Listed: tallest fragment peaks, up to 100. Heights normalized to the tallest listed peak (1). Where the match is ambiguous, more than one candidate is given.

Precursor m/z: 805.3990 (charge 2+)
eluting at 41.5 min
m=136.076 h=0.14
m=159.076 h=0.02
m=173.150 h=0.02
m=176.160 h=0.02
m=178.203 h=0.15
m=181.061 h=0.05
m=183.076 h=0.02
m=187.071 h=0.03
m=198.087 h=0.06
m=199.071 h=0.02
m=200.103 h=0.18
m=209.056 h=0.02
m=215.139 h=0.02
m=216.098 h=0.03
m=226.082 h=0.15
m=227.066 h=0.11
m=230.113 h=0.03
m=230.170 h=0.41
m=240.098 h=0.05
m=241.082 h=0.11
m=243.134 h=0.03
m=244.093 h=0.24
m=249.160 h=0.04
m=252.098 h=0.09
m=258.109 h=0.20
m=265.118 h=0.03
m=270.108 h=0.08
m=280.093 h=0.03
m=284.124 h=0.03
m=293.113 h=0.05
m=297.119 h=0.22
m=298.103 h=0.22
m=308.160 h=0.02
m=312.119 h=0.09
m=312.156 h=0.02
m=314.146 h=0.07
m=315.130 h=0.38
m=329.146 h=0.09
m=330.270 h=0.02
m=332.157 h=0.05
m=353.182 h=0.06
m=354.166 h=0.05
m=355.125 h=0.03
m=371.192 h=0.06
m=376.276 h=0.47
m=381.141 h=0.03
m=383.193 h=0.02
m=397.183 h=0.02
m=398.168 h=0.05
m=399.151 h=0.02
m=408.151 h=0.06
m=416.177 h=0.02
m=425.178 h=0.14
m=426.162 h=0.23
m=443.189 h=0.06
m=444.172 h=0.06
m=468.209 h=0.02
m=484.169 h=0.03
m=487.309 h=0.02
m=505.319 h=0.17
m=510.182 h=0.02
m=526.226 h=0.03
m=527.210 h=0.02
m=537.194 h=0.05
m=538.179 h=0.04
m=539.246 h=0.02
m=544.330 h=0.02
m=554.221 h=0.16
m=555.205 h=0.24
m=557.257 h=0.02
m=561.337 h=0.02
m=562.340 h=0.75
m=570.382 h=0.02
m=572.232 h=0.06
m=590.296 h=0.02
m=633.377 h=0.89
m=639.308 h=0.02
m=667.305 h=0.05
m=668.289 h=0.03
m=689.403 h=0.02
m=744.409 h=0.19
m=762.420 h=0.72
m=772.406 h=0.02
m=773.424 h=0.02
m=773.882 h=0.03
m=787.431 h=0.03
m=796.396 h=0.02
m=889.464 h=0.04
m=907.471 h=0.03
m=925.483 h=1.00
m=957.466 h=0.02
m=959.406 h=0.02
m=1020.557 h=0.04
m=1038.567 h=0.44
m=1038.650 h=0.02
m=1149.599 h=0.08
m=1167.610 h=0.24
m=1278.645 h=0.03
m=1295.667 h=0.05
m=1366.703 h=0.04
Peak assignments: y1 376.276, y2 505.319, y3 562.340, y4 633.377, y5 762.420, y6 925.483, y7 1038.567, y8 1167.610, y9 1295.667, y10 1366.703, b2 244.093, b3 315.130, b4 443.189, b5 572.232, y2-H2O 487.309, y3-H2O 544.330, y5-H2O 744.409, y6-H2O 907.471, y7-H2O 1020.557, y8-H2O 1149.599, y9-NH3 1278.645, b2-H2O 226.082, b2-NH3 227.066, b3-H2O 297.119, b3-NH3 298.103, b4-H2O 425.178, b4-NH3 426.162, b5-H2O 554.221, b5-NH3 555.205, b6-H2O 667.305, b6-NH3 668.289, b8-H2O 959.406, a2 216.098, prec-H2O^2 796.396, int. DA-CO 159.076, int. DA 187.071, int. AQ 200.103, int. EL-CO 215.139, int. QE-CO 230.113, int. QE-H2O 240.098, int. EL 243.134, int. QE 258.109, int. YE-CO 265.118, int. YE 293.113, int. AQE 329.146, int. QEL-H2O 353.182, int. QEL 371.192, int. DAQE 444.172, imm Y 136.076, whole tag 230.170
Proposed peptide: QDAQELYEAGEK[TMT6plex] (prob. 99%)
Modified residues: a TMT 6/10/11-plex tag on K12 | Mass error: +0.0 ppm | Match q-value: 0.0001 | Species: Mus musculus | Observed mass: 1608.783 Da | Order not fixed by the main ion series: Q1-D2

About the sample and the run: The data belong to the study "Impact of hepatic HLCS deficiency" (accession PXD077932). Organism of origin: Mus musculus. Sample details: run type: fraction series; material: liver; genotype: Hlcs floxed; time: 24 h fasted; tmt mix: eGFP-injected control and iCre-injected Hlcs liver knockout; fraction: 19. Proteins were digested with trypsin. How were the spectra acquired? On Orbitrap Fusion Lumos, using HCD.